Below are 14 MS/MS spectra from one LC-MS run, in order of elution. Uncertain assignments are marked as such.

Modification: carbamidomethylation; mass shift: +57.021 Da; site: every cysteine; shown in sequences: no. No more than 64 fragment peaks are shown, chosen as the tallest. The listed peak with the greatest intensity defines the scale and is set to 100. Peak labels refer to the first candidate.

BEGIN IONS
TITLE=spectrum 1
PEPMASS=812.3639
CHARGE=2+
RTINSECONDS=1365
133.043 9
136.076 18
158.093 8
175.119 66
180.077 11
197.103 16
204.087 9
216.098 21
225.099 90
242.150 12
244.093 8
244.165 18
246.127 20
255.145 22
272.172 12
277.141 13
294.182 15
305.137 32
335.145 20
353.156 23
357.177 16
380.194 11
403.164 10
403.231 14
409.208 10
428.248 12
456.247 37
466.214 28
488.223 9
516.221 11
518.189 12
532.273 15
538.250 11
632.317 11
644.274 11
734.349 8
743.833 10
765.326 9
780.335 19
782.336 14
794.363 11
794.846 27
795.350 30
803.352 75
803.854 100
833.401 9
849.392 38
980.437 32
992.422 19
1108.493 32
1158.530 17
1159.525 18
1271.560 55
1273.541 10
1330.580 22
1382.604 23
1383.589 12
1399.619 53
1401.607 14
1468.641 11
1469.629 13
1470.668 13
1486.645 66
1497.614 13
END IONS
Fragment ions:
803.854 precursor-H2O++ isotope
225.099 b2
803.352 precursor-H2O++
175.119 y1
1486.645 y12
1271.560 y10
1399.619 y11
849.392 y7
1108.493 y9
980.437 y8
353.156 b3
216.098 int. SQ
335.145 b3-H2O
136.076 imm. Y
197.103 a2
532.273 y4
403.231 y3
1469.629 y12-NH3
1468.641 y12-H2O
516.221 b4
644.274 b5
743.833 y12++
488.223 a4
158.093 y1-NH3
Matches: {"HSQYQMSTEEIDR": "probable, 90%"}
Mass error: +8.5 ppm | Specificity: one end was not made by the enzyme

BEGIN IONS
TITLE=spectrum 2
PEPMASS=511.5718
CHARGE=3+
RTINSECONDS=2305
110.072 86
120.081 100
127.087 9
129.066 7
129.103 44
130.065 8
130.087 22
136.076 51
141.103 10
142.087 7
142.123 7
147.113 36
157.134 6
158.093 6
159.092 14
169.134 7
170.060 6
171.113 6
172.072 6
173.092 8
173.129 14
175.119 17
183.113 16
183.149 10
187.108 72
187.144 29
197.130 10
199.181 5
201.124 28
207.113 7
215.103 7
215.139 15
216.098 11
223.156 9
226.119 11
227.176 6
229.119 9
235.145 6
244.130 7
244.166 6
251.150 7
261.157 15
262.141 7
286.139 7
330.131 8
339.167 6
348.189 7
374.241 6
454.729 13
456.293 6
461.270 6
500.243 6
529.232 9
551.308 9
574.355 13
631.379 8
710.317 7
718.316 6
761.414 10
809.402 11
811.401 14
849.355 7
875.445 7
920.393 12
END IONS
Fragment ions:
120.081 imm. F
110.072 imm. H
129.103 y1-H2O
147.113 y1
187.144 a2
130.087 y1-NH3
215.139 b2
920.393 y8
197.130 b2-H2O
529.232 y9++
262.141 y2
849.355 y7
244.130 y2-H2O
710.317 y12++
500.243 y4
718.316 y6
Matches: {"LTNFHAMSMTHDK": "confident, 99%"}
Mass error: +1.6 ppm | Specificity: one end was not made by the enzyme

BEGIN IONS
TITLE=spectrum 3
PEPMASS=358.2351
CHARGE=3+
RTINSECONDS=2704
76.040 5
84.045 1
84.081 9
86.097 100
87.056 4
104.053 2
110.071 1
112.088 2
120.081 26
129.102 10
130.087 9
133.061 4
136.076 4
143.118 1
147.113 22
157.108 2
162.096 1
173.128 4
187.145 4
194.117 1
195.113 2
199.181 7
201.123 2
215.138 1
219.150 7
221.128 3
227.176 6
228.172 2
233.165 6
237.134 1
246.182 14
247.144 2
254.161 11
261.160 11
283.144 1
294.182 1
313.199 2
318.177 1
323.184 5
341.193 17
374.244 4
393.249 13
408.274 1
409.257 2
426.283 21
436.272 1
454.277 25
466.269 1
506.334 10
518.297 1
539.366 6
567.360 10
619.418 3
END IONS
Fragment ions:
86.097 imm. L/I
120.081 imm. F
454.277 b4
147.113 y1
426.283 a4
341.193 b3
246.182 y2
393.249 y3
261.160 int. IF
254.161 b2
129.102 y1-H2O
506.334 y4
567.360 b5
84.081 imm. K-NH3
130.087 y1-NH3
199.181 int. IL-CO
219.150 int. FV-CO
233.165 int. IF-CO
227.176 int. IL
539.366 a5
323.184 b3-H2O
173.128 int. SI-CO
374.244 int. LIF
619.418 y5
228.172 y2-H2O
313.199 a3
247.144 int. FV
201.123 int. SI
112.088 imm. R-NH3
237.134 b2-NH3
436.272 b4-H2O
162.096 b3-H2O++
Matches: {"RPSILIFVK": "confident, 99%"}
Mass error: +2.8 ppm

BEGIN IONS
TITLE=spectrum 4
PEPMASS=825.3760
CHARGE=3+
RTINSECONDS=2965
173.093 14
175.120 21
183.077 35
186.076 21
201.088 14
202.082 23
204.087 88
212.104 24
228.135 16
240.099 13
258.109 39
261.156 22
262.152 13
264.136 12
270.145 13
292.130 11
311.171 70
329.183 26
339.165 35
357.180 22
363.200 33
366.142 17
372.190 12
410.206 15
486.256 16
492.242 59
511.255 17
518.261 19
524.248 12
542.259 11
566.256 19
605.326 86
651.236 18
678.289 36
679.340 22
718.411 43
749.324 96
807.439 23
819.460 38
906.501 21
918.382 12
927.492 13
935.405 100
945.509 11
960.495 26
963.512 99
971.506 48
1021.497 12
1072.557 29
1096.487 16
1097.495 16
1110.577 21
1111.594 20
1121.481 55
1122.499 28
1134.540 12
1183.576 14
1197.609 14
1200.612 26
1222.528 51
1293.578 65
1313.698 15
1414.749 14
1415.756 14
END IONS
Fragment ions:
963.512 y9
605.326 y5
492.242 y4
718.411 y6
819.460 y7
363.200 y3
906.501 y8
1110.577 y10
175.120 y1
1197.609 y11
262.152 y2
542.259 b6-H2O
292.130 int. SFG
945.509 y9-H2O
Matches: {"SANSSLSNNGGGDDSFGSTLLETSR as its M+1 isotope": "likely, 75%", "SANSSLSNN(+0.98)GGGDDSFGSTLLETSR": "unlikely, 10%"}
Either deamidation, or the instrument picked a heavier isotope.

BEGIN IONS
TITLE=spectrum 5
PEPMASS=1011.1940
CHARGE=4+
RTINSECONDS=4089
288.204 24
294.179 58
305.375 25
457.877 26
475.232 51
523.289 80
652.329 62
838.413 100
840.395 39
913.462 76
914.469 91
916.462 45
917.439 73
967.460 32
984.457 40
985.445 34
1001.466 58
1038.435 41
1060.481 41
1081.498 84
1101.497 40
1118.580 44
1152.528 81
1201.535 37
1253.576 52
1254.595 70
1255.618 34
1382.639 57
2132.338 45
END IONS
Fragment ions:
838.413 y6
1081.498 y8
1152.528 y9
523.289 y4
652.329 y5
294.179 y2
1001.466 b10
1382.639 y11
1253.576 y10
475.232 y7-H2O++
984.457 b10-NH3
1201.535 b23++
967.460 y7
Matches: {"ALGTMDQNAVSSEWDDHTGISADEQETANEWETQFK as its M+1 isotope": "probable, 90%"}

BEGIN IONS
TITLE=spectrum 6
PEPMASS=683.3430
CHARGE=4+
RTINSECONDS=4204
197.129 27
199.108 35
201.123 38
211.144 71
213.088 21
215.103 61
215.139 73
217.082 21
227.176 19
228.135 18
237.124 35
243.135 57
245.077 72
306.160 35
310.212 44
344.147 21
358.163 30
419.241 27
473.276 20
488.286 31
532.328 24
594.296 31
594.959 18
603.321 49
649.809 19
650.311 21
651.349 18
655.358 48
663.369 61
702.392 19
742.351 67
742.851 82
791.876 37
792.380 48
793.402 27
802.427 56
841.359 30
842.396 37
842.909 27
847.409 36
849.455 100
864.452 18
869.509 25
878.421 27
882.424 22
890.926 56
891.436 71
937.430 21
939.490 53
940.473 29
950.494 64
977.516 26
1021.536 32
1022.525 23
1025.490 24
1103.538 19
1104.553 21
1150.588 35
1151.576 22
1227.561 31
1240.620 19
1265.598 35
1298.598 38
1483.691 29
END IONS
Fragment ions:
742.851 y12++ isotope
215.139 a2
742.351 y12++
243.135 b2
802.427 y6
890.926 y15++
939.490 y7
655.358 y5
792.380 y13++ isotope
310.212 int. PIV
1298.598 y10
842.396 y14++
791.876 y13++
1227.561 y9
594.296 y15+++
1483.691 y12
882.424 y15-NH3++
650.311 y10++ isotope
473.276 int. PIVY
649.809 y10++
Matches: {"ELMPIVYTPTVGQACQHFGFIYR as its M+3 isotope": "probable, 90%"}

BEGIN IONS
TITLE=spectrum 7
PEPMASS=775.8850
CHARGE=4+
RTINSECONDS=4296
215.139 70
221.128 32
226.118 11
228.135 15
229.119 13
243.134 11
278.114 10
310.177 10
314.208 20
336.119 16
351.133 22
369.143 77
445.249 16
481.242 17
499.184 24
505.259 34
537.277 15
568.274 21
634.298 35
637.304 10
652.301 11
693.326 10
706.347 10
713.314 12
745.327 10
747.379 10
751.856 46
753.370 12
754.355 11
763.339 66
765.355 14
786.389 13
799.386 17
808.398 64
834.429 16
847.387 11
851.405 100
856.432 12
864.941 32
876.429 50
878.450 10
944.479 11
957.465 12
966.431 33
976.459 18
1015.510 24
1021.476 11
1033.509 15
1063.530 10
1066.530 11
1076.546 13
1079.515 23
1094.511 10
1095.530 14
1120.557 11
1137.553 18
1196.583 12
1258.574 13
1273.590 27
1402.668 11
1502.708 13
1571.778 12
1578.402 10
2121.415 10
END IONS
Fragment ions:
851.405 y8
215.139 b2
808.398 y15++
751.856 y14++
966.431 y9
864.941 y16++
1273.590 y12
499.184 int. YGYD
1079.515 y10
568.274 y6
1137.553 y22++
481.242 y5
799.386 y15-H2O++
336.119 int. GYD
228.135 int. NL
1502.708 y14
229.119 int. DL
856.432 y16-NH3++
713.314 b6
754.355 y7
278.114 int. GGY
310.177 y2
637.304 y12++
Matches: {"TLYGYDLSGSSNLILTQGHLDPWSGGGYK as its M+1 isotope": "confident, 99%"}

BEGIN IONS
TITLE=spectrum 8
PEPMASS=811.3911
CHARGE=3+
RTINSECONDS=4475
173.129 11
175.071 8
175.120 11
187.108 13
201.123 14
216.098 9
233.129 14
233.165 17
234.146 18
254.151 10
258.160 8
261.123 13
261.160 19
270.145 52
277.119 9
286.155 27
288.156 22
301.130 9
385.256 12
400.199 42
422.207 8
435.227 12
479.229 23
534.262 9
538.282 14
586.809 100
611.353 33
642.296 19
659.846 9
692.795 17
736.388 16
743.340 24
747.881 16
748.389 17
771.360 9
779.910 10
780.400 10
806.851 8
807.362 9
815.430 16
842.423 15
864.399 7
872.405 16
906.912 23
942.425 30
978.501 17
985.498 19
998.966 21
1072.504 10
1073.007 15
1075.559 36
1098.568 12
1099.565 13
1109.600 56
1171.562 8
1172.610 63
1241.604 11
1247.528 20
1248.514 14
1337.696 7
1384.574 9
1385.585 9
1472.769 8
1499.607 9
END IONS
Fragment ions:
270.145 b3-H2O
942.425 y18++
743.340 y7
479.229 y5
906.912 y17++
288.156 b3
998.966 y19++
1247.528 y12
642.296 y6
234.146 y2
692.795 y13++
1073.007 y20++ isotope
435.227 b4
1072.504 y20++
1385.585 y13 isotope
1499.607 y14
1384.574 y13
422.207 y4
175.071 b2
806.851 y15++
Matches: {"SSLFLASLLDHGGCMVTYGGMSK as its M+1 isotope": "confident, 99%"}

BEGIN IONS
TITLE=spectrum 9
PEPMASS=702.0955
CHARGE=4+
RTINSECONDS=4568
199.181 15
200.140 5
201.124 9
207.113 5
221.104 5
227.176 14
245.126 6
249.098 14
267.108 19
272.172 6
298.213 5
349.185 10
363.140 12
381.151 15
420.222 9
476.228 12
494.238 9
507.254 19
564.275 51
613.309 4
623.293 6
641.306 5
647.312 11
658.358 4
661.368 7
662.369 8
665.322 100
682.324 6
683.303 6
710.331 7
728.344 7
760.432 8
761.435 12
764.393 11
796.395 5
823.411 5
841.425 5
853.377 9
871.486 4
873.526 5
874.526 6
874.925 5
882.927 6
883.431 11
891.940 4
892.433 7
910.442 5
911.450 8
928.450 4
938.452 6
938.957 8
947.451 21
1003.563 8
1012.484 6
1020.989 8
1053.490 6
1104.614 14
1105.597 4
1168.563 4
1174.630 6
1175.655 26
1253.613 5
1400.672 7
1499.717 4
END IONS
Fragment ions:
665.322 y7
564.275 y6
947.451 b16++
267.108 b2
507.254 y5
381.151 b3
249.098 b2-H2O
363.140 b3-H2O
476.228 b4-H2O
647.312 y7-H2O
764.393 y8
883.431 b15++
349.185 y3
420.222 y4
494.238 b4
201.124 int. SL
911.450 y9
938.957 y17++
1020.989 b17++
892.433 y24+++
710.331 b6-H2O
728.344 b6
1012.484 b17-NH3++
623.293 b5-H2O
245.126 y2-NH3
938.452 b16-H2O++
910.442 b8-H2O
641.306 b5
841.425 b7
823.411 b7-H2O
928.450 b8
613.309 a5
1168.563 y11
Matches: {"EHNLFSLSIDTEHLEQFVTGSASSR as its M+1 isotope": "confident, 99%"}

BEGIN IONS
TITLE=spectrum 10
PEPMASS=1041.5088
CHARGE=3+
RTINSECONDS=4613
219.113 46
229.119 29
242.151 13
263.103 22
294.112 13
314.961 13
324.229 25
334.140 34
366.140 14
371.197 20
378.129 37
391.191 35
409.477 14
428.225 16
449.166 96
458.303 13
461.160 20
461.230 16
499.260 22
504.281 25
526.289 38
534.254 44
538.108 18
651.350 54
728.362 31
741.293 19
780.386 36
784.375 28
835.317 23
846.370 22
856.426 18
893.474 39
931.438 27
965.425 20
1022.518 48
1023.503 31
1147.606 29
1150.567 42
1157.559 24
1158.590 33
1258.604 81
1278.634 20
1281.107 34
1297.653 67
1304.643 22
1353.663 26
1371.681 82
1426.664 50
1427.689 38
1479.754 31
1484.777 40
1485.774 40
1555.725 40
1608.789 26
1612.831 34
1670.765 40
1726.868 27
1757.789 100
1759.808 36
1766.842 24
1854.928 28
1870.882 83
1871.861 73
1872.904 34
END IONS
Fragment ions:
449.166 b4
1371.681 y13
1258.604 y12
219.113 b2
1485.774 y14 isotope
1484.777 y14
378.129 int. FDD
1612.831 y15
334.140 b3
728.362 y7
1854.928 y17
1353.663 y13-H2O
1157.559 y11
499.260 y5
371.197 y3
856.426 y8
428.225 y4
Matches: {"AFDDIGSTDDMVELQIITDSVQTQAGSHK as its M+1 isotope": "probable, 90%"}

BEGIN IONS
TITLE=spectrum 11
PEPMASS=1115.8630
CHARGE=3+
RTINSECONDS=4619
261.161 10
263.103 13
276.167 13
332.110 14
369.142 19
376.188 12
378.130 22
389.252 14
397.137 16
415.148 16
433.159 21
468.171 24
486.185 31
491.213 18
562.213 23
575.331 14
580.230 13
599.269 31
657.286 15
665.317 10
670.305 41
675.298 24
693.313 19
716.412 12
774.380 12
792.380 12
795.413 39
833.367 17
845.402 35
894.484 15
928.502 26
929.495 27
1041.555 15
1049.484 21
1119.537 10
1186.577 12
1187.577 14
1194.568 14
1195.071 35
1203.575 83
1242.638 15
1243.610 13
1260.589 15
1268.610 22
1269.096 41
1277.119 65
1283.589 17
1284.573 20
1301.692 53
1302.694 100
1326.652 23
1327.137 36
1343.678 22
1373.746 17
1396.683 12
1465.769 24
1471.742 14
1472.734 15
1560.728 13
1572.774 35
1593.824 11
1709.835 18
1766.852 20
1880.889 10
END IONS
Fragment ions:
1203.575 y21++
1277.119 y22++
795.413 y6
1572.774 y13
1195.071 y21-NH3++
675.298 b6-H2O
562.213 b5-H2O
1326.652 y23++
378.130 int. DDF
1343.678 y11
1268.610 y22-NH3++
433.159 b4
1766.852 y15
693.313 b6
491.213 int. DDFL
1709.835 y14
415.148 b4-H2O
1242.638 y10
894.484 y7
1041.555 y8
1472.734 y12 isotope
1194.568 y21-H2O++
389.252 y3
332.110 int. TDD
575.331 y4
1471.742 y12
580.230 b5
263.103 int. DF
276.167 y2
774.380 b7-H2O
792.380 b7
376.188 int. DFL
1880.889 y16
665.317 a6
1119.537 y19++
261.161 int. FL
Matches: {"TTDDFLVFPANENNGHTQTNSFVGYWITR as its M+1 isotope": "confident, 99%"}

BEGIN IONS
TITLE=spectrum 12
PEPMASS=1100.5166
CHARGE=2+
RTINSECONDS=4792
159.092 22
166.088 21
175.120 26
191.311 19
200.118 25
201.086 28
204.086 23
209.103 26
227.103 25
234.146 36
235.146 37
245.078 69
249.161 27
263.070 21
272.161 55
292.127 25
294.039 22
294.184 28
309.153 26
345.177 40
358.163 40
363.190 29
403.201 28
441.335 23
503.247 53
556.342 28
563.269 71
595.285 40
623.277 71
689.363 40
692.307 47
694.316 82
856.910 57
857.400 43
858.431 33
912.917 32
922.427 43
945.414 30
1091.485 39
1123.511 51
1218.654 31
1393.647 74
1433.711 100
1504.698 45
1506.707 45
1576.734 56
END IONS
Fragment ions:
694.316 b6
1393.647 b13
623.277 b5
563.269 y5
245.078 b2
856.910 y16++
692.307 y6
1504.698 y14
1506.707 b14
922.427 b8
345.177 y3-H2O
595.285 a5
358.163 b3
234.146 y2
858.431 y8-H2O
363.190 y3
201.086 int. EA
209.103 int. HA
Matches: {"DELQHALDEAEAALEAEESK as its M+2 isotope": "confident, 99%"}

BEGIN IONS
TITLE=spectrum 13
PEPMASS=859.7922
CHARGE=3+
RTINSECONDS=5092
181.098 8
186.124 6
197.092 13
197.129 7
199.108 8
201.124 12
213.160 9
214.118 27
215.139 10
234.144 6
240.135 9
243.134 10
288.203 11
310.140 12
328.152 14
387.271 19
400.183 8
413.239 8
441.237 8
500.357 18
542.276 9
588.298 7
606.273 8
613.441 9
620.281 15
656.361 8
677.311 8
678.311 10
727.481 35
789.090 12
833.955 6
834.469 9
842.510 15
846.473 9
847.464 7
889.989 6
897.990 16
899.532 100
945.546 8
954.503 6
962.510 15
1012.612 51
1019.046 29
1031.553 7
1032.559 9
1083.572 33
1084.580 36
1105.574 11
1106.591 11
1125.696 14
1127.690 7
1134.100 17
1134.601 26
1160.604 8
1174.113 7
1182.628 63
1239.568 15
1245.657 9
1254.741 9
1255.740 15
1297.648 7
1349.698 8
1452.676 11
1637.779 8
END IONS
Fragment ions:
899.532 y8
1182.628 y20++
1012.612 y9
727.481 y6
1083.572 y18++
1019.046 y17++
214.118 b2
1134.601 y19++ isotope
387.271 y3
500.357 y4
1134.100 y19++
897.990 y15++
962.510 y16++
842.510 y7
1125.696 y10
328.152 int. PTE
197.092 b2-NH3
310.140 int. PTE-H2O
1452.676 b12
288.203 y2
215.139 int. EL-CO
243.134 int. EL
613.441 y5
213.160 int. IV
400.183 int. LGDN
199.108 int. PT
413.239 y7-NH3++
441.237 int. PTEL
181.098 int. PT-H2O
1174.113 y20-NH3++
833.955 y14++
186.124 a2
Matches: {"VNPTELEQYNIEILGDNLIVIR + a sodium ion in place of a proton (+21.982 Da) (site open)": "probable, 90%"}

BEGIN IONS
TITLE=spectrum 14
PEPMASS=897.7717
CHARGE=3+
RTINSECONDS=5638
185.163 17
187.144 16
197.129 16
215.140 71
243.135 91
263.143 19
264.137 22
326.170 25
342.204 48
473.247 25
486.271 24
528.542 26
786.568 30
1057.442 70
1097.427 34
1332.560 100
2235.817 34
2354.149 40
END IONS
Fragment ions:
1332.560 y12
243.135 b2
215.140 a2
1057.442 y9
342.204 b3
Matches: {"ELVVQYVIDWISTSPEDSEHSEK as its M+1 isotope": "possible, 60%"}

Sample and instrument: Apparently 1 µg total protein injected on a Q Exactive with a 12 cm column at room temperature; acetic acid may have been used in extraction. The digest was prepared with trypsin. How were the ions fragmented? By HCD.